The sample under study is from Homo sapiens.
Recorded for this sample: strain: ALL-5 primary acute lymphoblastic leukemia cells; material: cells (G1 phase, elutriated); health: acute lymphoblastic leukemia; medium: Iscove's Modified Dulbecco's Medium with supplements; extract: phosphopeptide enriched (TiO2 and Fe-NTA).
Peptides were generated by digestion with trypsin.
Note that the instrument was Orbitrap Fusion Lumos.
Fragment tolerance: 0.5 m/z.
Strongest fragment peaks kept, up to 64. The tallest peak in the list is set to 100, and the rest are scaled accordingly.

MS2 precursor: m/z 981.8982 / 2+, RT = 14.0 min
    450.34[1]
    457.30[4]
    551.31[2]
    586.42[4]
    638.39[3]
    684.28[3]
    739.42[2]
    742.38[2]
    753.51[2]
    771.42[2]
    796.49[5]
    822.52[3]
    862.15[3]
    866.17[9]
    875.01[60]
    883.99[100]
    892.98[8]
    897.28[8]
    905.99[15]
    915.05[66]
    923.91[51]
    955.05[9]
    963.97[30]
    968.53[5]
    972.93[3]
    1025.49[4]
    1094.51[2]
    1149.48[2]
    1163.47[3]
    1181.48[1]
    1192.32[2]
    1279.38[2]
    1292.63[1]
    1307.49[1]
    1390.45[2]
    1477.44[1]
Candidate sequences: {"(tmt)-TGS(ph)ESS(ph)QTGTSTTSSR": "moderate", "(tmt)-T(ph)GSESS(ph)QTGTSTTSSR": "very low", "(tmt)-TGS(ph)ES(ph)SQTGTSTTSSR": "very low"}
From protein: Eukaryotic translation initiation factor 4B (EIF4B, P23588); Residues: 420-435; Species: Homo sapiens; Observed mass: 1961.782 Da
Fragment ions, taking the likeliest candidate:
    450.34[1] y4+
    457.30[4] b3-H3PO4+
    551.31[2] y5+
    586.42[4] b4-H3PO4+
    638.39[3] y6+
    684.28[3] b4+
    739.42[2] y7+
    742.38[2] n/a
    753.51[2] n/a
    771.42[2] n/a
    796.49[5] y8+
    822.52[3] n/a
    862.15[3] n/a
    866.17[9] n/a
    875.01[60] n/a
    883.99[100] n/a
    892.98[8] n/a
    897.28[8] y9+
    905.99[15] n/a
    915.05[66] n/a
    923.91[51] n/a
    955.05[9] n/a
    963.97[30] n/a
    968.53[5] b7-H3PO4+
    972.93[3] precursor-H2O++
    1025.49[4] y10+
    1094.51[2] y11-H3PO4+
    1149.48[2] b8-H2O+
    1163.47[3] n/a
    1181.48[1] y12-H3PO4+
    1192.32[2] n/a
    1279.38[2] n/a
    1292.63[1] n/a
    1307.49[1] b10-H2O+
    1390.45[2] n/a
    1477.44[1] n/a